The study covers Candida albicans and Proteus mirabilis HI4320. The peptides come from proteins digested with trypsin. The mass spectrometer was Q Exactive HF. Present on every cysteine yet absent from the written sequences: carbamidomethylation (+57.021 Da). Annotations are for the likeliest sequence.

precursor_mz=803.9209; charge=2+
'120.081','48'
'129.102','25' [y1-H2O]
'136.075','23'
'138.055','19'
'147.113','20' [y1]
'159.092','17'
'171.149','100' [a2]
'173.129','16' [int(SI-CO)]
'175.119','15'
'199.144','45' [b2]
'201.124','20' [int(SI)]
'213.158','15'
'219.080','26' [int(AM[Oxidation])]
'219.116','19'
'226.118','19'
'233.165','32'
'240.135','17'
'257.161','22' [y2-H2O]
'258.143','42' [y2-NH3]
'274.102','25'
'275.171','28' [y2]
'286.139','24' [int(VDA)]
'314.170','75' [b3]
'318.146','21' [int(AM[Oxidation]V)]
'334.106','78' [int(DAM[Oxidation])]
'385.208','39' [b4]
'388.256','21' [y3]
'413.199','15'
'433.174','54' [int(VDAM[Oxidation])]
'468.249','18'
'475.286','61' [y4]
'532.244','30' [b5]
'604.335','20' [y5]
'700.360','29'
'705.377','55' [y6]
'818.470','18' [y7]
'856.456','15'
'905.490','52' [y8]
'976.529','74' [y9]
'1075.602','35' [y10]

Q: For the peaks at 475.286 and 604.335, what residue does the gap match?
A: The step is 129.049; glutamate (E) has residue mass 129.043 and matches it.

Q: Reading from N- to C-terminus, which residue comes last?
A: It is lysine (K).

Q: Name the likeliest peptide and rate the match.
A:
#1 VVDAM[Oxidation]VASITESLQK, very strong, 99%

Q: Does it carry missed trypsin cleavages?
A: None present.

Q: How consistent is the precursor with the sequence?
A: The calculated value is m/z 803.9215, and the resulting error is -0.7 ppm.

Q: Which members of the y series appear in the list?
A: y1, y2, y3, y4, y5, y6, y7, y8, y9 and y10.

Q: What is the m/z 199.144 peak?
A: It is b2 at m/z 199.144: the first 2 residues (VV), charge 1+.